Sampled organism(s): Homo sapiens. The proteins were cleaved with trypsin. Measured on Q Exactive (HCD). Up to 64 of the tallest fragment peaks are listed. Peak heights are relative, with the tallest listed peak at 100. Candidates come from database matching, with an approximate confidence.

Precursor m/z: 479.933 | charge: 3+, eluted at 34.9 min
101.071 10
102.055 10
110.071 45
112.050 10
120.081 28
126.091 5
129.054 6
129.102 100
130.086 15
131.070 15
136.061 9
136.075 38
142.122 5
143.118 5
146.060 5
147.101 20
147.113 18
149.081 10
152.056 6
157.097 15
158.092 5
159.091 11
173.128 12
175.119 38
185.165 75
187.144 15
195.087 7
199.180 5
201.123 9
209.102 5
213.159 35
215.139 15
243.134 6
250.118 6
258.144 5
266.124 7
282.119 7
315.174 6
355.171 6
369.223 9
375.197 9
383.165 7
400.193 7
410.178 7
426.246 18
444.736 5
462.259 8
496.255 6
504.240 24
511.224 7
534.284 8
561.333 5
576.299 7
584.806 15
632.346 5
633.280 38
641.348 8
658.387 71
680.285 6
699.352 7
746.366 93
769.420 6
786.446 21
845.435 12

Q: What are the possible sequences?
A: GVLTSGHQPSSVLR
Match probability: 99%
Could also be: n/a

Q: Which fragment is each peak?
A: 101.071 -> imm(Q), 110.071 -> imm(H), 129.102 -> a2, 157.097 -> b2, 158.092 -> y1-NH3, 175.119 -> y1, 282.119 -> int SGH, 383.165 -> int TSGH, 410.178 -> int SGHQ, 462.259 -> y8(2+), 534.284 -> y10(2+), 561.333 -> y5, 576.299 -> y11-NH3(2+), 584.806 -> y11(2+), 641.348 -> y12(2+), 658.387 -> y6, 769.420 -> y7-NH3, 786.446 -> y7

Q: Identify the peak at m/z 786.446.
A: The peak at m/z 786.446 comes from y7, that is, the last 7 residues (QPSSVLR), charge 1+.

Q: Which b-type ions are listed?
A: b2.

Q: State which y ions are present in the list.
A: y1, y5, y6, y7, y8, y10, y11 and y12.